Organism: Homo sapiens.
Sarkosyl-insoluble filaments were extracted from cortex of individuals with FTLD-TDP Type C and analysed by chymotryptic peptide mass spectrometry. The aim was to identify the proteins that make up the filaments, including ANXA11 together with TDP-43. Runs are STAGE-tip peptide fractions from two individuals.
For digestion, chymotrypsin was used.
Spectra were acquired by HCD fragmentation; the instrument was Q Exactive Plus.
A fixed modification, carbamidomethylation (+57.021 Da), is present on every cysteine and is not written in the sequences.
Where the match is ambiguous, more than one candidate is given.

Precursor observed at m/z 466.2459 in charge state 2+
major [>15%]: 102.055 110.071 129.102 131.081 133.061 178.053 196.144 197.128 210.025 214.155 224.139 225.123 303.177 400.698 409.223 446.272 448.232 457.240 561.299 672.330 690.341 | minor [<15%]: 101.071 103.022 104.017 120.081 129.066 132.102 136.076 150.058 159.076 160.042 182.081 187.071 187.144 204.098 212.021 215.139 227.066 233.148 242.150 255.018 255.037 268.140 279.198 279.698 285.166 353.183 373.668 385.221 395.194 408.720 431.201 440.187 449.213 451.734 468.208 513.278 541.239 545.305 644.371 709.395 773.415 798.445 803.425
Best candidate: QLEDGRTL
Probability correct: 99%
Theoretical neutral mass: 930.4771 Da
Share of listed intensity explained: 44%
Bonds covered: 6 of 7
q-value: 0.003
Specificity: one end was not made by the enzyme
Stretches of unproven order: G5-R6
Fragment assignments: a1 = 101.071, imm. E = 102.055, y1 = 132.102, a2 = 214.155, y2-H2O = 215.139, b2-H2O = 224.139, b2-NH3 = 225.123, y2 = 233.148, b2 = 242.150, b3-H2O = 353.183, b7²⁺ = 400.698, y4 = 446.272, precursor-H2O²⁺ = 457.240, b4-H2O = 468.208, y5 = 561.299, y6-H2O = 672.330, y6 = 690.341, y7 = 803.425